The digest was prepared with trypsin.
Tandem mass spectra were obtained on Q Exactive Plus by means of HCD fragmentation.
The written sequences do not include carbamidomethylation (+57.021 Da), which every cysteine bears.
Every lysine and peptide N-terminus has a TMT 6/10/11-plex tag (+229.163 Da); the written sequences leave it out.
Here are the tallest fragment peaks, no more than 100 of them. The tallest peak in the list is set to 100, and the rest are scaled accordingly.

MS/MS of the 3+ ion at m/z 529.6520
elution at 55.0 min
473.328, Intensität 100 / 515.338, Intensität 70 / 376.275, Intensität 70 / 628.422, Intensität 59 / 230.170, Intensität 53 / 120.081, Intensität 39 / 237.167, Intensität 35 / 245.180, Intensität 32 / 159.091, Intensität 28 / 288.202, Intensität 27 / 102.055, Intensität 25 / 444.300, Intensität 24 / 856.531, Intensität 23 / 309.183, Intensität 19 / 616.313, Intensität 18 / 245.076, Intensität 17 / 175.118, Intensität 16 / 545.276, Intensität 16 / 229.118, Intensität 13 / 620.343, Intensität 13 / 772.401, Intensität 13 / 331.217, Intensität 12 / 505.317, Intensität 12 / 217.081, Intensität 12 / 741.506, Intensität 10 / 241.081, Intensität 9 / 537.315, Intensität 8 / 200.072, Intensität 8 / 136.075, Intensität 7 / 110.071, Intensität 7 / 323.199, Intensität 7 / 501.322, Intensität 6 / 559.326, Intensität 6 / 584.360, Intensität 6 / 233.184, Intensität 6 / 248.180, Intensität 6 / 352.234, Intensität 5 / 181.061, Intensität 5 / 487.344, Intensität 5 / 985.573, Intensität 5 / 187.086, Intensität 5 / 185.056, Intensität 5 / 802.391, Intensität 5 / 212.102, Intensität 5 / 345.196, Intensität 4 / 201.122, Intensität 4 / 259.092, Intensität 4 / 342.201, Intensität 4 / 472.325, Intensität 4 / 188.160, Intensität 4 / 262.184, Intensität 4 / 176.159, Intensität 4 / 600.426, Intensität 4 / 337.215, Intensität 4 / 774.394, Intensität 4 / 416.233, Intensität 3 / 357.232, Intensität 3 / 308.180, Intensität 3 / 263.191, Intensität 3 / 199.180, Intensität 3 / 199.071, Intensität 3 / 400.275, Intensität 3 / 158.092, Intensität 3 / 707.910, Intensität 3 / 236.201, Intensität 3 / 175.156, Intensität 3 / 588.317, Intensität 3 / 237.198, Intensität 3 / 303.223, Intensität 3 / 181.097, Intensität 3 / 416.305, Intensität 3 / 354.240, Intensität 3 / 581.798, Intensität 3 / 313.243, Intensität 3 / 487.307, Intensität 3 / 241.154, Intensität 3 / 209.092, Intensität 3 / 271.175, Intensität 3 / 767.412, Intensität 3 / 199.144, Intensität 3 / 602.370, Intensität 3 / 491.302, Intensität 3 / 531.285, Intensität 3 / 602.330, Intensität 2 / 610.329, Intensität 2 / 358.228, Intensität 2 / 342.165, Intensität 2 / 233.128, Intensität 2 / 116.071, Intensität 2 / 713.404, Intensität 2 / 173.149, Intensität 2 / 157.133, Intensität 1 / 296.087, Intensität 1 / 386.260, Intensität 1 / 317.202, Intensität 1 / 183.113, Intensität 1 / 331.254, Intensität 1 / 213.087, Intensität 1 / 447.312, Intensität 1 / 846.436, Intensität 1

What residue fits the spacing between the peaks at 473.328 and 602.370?
Peak-to-peak difference 129.042; matches glutamate (E), residue mass 129.043.

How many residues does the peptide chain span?
10 amino acid residues.

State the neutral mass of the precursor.
1585.934 Da, which is the difference m/z − 1.00728 multiplied by 3.

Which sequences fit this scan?
TLALLDEEPK
Est. probability: 99%

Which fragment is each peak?
376.275 = y1 | 473.328 = y2 | 237.167 = y2^2+ | 602.370 = y3 | 846.436 = y5 | 331.217 = b1 | 444.300 = b2 | 515.338 = b3 | 628.422 = b4 | 741.506 = b5 | 856.531 = b6 | 985.573 = b7 | 584.360 = y3-H2O | 713.404 = y4-H2O | 303.223 = a1 | 416.305 = a2 | 487.344 = a3 | 600.426 = a4 | 201.122 = internal LD-CO | 217.081 = internal DE-CO | 229.118 = internal LD | 241.081 = internal EE-H2O | 245.076 = internal DE | 259.092 = internal EE | 342.201 = internal LLD | 102.055 = Imm-E | 230.170 = tag ion

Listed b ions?
b1, b2, b3, b4, b5, b6 and b7.

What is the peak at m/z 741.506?
m/z 741.506 is b5: the first 5 residues (TLALL), charge 1+.